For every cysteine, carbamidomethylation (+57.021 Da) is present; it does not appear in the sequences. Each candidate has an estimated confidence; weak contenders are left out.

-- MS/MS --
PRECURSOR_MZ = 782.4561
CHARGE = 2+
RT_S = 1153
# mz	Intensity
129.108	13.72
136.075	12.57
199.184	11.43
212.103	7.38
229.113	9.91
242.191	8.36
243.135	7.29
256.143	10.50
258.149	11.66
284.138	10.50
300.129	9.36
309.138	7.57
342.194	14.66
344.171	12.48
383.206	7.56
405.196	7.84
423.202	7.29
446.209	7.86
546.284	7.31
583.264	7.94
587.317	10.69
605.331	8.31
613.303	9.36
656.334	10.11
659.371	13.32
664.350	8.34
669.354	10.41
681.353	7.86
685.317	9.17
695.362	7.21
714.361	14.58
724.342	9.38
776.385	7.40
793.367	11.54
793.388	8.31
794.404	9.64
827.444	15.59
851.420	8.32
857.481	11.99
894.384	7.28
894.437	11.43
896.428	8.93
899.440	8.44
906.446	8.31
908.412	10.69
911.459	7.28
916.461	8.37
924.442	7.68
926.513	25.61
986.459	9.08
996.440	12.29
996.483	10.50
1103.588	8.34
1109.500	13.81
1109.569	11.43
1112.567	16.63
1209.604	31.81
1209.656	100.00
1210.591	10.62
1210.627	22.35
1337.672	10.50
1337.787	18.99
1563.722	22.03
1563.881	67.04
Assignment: LLKPWVLTFSFGR
Estimated probability: 0.99
Modifications: none | Elemental formula: C78H118N18O16 | Monoisotopic mass: 1562.8973 Da | Protein's organism: Strongyloides stercoralis | Residues whose order the peaks leave open: L1-K3, F9-R13
Annotation: 199.18: a2; 605.33: y10^2; 613.30: y5; 714.36: y6; 827.44: y7; 926.51: y8; 1112.57: y9; 1209.66: y10

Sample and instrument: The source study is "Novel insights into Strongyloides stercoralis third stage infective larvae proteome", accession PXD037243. Species: Strongyloides stercoralis. The study characterises the proteome of Strongyloides stercoralis infective third-stage larvae (iL3) cultured from the stool of an infected person. Identified proteins were annotated by GO and InterPro terms and screened for low homology and predicted B-cell epitopes to propose serodiagnostic candidates. There is no comparison between conditions. Sample conditions: material: infective third-stage larvae (iL3); time: 3 days agar plate culture; extract: RapiGest SF in TEAB lysate, tryptic digest. Proteins were proteolysed with trypsin. Spectrometer: TripleTOF 5600.